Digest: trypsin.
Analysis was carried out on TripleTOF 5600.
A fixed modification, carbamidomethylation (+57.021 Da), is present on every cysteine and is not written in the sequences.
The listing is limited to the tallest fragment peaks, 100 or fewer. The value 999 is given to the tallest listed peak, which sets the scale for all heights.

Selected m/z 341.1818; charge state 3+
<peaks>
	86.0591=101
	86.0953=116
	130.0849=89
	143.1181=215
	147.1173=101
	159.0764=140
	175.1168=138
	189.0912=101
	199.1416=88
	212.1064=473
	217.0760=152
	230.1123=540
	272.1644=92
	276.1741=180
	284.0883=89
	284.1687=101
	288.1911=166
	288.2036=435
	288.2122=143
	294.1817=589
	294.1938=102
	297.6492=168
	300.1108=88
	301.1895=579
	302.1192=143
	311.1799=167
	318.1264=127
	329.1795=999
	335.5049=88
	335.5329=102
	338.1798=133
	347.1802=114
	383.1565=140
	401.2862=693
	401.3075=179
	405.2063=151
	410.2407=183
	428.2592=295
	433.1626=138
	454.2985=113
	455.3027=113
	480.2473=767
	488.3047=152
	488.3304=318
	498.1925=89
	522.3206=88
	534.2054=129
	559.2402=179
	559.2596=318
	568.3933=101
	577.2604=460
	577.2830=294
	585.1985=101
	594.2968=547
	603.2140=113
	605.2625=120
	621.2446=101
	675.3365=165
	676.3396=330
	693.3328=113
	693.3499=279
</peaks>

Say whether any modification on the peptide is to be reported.
Negative.

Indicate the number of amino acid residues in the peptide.
10 residues.

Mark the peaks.
329.1795	b4
480.2473	y4
294.1817	y2
301.1895	a4
594.2968	y5
230.1123	b3
212.1064	b3-H2O
577.2604	y5-NH3
676.3396	y6-NH3
693.3499	y6
410.2407	b5-H2O
297.6492	y5^2
675.3365	y6-H2O
405.2063	y3-H2O
159.0764	b2
338.1798	y6-H2O^2
347.1802	y6^2
130.0849	y1-NH3
335.5049	precursor-NH3^3

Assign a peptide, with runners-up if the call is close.
GTAVVNGEFK - confident, 99%

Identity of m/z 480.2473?
The ion y4 accounts for m/z 480.2473: the last 4 residues (GEFK), charge 1+.

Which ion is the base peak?
m/z 329.1795 corresponds to b4, i.e. the first 4 residues (GTAV), charge 1+.

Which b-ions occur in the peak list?
b2, b3 and b4.